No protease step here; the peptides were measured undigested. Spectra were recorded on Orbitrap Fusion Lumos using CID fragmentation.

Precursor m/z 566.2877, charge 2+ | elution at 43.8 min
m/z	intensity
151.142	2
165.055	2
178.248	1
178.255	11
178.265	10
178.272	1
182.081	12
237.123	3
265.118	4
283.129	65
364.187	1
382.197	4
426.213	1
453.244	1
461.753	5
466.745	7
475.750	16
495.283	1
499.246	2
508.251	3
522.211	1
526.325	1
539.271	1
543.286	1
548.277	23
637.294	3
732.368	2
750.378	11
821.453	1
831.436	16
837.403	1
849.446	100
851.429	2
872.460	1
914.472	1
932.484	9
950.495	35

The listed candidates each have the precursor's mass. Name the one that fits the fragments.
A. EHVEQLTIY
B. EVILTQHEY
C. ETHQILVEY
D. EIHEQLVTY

D (EIHEQLVTY). Counting the matched b and y ions gives 4 for A, 4 for B, 4 for C and 9 for D.

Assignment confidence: very strong
Matched peaks: 849.446 b7, 283.129 y2, 950.495 b8, 475.750 b8(2+), 831.436 b7-H2O, 182.081 y1, 750.378 b6, 932.484 b8-H2O, 466.745 b8-H2O(2+), 265.118 y2-H2O, 382.197 y3, 508.251 int(IHEQ), 637.294 b5, 732.368 b6-H2O, 364.187 y3-H2O, 495.283 y4, 821.453 a7